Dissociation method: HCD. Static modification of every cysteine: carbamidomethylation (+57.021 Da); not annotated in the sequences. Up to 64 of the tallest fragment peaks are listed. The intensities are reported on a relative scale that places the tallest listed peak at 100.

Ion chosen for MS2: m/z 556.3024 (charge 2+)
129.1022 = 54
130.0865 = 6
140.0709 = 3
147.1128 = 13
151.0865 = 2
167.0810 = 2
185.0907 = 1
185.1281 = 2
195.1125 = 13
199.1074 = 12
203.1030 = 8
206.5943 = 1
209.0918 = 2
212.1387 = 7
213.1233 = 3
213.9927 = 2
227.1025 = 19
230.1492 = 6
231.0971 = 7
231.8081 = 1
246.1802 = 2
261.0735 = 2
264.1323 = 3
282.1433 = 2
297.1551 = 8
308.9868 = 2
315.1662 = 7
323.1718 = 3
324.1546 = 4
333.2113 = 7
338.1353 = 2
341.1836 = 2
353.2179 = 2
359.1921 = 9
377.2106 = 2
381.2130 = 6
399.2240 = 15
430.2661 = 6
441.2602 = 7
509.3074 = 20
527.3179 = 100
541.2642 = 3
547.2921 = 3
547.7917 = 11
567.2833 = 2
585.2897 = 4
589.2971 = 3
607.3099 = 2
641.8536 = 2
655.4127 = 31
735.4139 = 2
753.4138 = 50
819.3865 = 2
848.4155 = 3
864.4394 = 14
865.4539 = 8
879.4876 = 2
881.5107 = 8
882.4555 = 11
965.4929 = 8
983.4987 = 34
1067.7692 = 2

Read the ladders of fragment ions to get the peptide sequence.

Precursor at m/z 556.3024 and 2+, hence neutral mass 1110.590 Da.

y series read C-terminus first; origin at water plus a proton (19.018):
y1 147.1128: +128.0950 = K
y2 246.1802: +99.0674 = V
y3 333.2113: +87.0311 = S
y4 430.2661: +97.0548 = P
y5 527.3179: +97.0518 = P
y7 753.4138: +226.0959 = a gap that may be E + P (this step gives no order)
y8 882.4555: +129.0417 = E
y9 983.4987: +101.0432 = T
The whole peptide (MH+) lies 128.10 above the last y ion, matching K

b ladder as read from the N-terminus, with a proton (1.007) as the base:
b2 230.1492: +229.1419 = a gap that may be K + T (this step gives no order)
b3 359.1921: +129.0429 = E
b5 585.2897: +226.0976 = a gap that may be E + P (this step gives no order)
b ion 965.4929: +380.2032 = an unassigned stretch
From the last b ion up to MH+ less water: 128.09 = K

Partial sequence: KTE<gap 226.0976>PPSVK.

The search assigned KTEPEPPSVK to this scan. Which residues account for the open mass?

Gap 226.0976 -> PE (226.095)
Its calculated mass is 1110.592 Da, and the precursor gives 1110.590.

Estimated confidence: almost certain
What each peak is:
527.3179: y5
129.1022: y1-H2O
753.4138: y7
983.4987: y9
509.3074: y5-H2O
227.1025: internal-EP
864.4394: y8-H2O
195.1125: internal-PP
147.1128: y1
199.1074: internal-EP-CO
547.7917: precursor-NH3++
882.4555: y8
359.1921: b3
203.1030: internal-TE-CO
965.4929: b9
333.2113: y3
212.1387: b2-H2O
231.0971: internal-TE
430.2661: y4
381.2130: internal-PPSV
230.1492: b2
130.0865: y1-NH3
324.1546: internal-PEP
585.2897: b5
213.1233: b2-NH3
547.2921: precursor-H2O++
264.1323: internal-PPS-H2O
848.4155: b8-H2O
607.3099: internal-PEPPSV
282.1433: internal-PPS
377.2106: y7++
341.1836: b3-H2O
246.1802: y2
209.0918: internal-EP-H2O
167.0810: internal-PS-H2O
185.0907: internal-PS